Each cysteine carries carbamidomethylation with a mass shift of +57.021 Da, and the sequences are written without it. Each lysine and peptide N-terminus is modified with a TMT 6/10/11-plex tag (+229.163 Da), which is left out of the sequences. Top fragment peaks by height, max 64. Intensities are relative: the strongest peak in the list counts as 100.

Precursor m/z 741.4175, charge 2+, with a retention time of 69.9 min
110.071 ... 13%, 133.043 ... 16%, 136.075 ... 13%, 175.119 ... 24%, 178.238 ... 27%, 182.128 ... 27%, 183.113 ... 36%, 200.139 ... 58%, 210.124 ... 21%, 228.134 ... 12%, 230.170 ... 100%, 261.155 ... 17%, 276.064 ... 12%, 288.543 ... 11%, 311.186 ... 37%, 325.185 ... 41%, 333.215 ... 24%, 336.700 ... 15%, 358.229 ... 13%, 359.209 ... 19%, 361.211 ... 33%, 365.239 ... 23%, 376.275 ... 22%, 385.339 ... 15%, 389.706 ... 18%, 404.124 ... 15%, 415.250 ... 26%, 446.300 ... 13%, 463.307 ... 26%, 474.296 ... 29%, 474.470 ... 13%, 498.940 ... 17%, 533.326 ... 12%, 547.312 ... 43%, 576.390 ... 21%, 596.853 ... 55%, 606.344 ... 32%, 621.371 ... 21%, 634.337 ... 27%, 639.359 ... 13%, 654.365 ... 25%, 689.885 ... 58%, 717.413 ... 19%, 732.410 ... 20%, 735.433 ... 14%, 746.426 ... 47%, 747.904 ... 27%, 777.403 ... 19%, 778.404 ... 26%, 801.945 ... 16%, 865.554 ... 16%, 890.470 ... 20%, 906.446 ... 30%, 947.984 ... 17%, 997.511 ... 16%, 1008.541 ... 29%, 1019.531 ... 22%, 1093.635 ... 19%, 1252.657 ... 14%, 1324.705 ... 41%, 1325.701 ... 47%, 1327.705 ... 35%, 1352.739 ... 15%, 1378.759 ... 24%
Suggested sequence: MLSSEELSK (99%)
Modified residues: only the fixed ones; Matched intensity: 24%; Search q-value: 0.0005; Measured neutral mass: 1480.820 Da; Residues whose order the peaks leave open: S3-E5
Assignments:
110.071 ... 13% (?), 133.043 ... 16% (?), 136.075 ... 13% (?), 175.119 ... 24% (?), 178.238 ... 27% (?), 182.128 ... 27% (?), 183.113 ... 36% (?), 200.139 ... 58% (?), 210.124 ... 21% (?), 228.134 ... 12% (?), 230.170 ... 100% (whole tag), 261.155 ... 17% (?), 276.064 ... 12% (?), 288.543 ... 11% (?), 311.186 ... 37% (?), 325.185 ... 41% (?), 333.215 ... 24% (a1), 336.700 ... 15% (?), 358.229 ... 13% (?), 359.209 ... 19% (?), 361.211 ... 33% (b1), 365.239 ... 23% (?), 376.275 ... 22% (y1), 385.339 ... 15% (?), 389.706 ... 18% (?), 404.124 ... 15% (?), 415.250 ... 26% (?), 446.300 ... 13% (a2), 463.307 ... 26% (y2), 474.296 ... 29% (b2), 474.470 ... 13% (?), 498.940 ... 17% (?), 533.326 ... 12% (?), 547.312 ... 43% (?), 576.390 ... 21% (y3), 596.853 ... 55% (?), 606.344 ... 32% (?), 621.371 ... 21% (?), 634.337 ... 27% (?), 639.359 ... 13% (?), 654.365 ... 25% (?), 689.885 ... 58% (?), 717.413 ... 19% (?), 732.410 ... 20% (precursor-H2O++), 735.433 ... 14% (?), 746.426 ... 47% (?), 747.904 ... 27% (?), 777.403 ... 19% (b5), 778.404 ... 26% (?), 801.945 ... 16% (?), 865.554 ... 16% (?), 890.470 ... 20% (?), 906.446 ... 30% (b6), 947.984 ... 17% (?), 997.511 ... 16% (?), 1008.541 ... 29% (y7), 1019.531 ... 22% (b7), 1093.635 ... 19% (?), 1252.657 ... 14% (?), 1324.705 ... 41% (?), 1325.701 ... 47% (?), 1327.705 ... 35% (?), 1352.739 ... 15% (?), 1378.759 ... 24% (?)

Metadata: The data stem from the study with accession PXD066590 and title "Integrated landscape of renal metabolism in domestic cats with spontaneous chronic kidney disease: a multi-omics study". The sample is from Felis catus. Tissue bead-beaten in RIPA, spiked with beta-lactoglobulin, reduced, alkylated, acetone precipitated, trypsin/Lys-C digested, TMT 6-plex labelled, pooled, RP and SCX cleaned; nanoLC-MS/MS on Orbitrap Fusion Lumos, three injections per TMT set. Enzyme: trypsin. The instrument was Orbitrap Fusion Lumos.